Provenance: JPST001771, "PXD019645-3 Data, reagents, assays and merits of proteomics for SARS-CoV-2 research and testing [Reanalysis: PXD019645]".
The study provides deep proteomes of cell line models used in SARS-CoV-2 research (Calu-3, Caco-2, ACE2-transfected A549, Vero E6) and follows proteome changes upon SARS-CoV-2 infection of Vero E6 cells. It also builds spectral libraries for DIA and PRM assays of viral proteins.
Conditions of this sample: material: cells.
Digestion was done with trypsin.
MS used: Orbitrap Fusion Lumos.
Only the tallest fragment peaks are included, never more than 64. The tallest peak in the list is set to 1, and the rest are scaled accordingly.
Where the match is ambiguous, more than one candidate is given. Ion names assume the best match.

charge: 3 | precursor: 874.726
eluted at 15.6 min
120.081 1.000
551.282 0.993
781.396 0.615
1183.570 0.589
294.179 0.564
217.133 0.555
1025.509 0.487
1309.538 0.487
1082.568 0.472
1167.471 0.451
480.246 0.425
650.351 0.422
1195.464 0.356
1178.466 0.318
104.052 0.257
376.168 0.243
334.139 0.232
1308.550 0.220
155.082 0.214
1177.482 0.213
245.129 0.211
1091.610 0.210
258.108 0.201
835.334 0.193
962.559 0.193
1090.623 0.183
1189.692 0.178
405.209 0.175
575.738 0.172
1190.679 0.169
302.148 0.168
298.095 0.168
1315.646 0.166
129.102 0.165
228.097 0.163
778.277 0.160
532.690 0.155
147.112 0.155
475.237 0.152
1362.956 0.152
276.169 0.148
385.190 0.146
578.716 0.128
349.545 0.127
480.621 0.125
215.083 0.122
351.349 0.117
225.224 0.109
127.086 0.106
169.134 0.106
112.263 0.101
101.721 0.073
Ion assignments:
y1 +K	147.112
y2 +F	294.179
y4 +GE	480.246
y5 +A	551.282
y6 +V	650.351
y7 +M	781.396
y9 +PF	1025.509
y11 +TG	1183.570
b3 +FGE	334.139
b10	1195.464
b11 +L	1308.550
y1-18	129.102
y2-18	276.169
y3-18	405.209
b9-18^2	532.690
a10	1167.471
int(GP-28)	127.086
int(GP)	155.082
int(PF-28)	217.133
int(PF)	245.129
int(AGE)	258.108
int(C[+57.0215]H)	298.095
int(GPF)	302.148
int(PFM)	376.168
int(PFMV)	475.237
M immonium	104.052
F immonium	120.081
ID: FGEFC[+57.0215]HGC[+57.0215]SLLMTGPFMVAGEFK
ID confidence: firm
Modifications: carbamidomethylation on C5 and carbamidomethylation on C8 | Formula: C118H172N28O32S4 | Theoretical neutral mass: 2621.1575 Da | Explained intensity: 67% | Backbone bonds with an ion: 11 of 22 | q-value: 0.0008 | Measured neutral mass: 2621.156 Da | Stretches of unproven order: F1-E3, F4-L10, T13-G14, P15-F16, G20-E21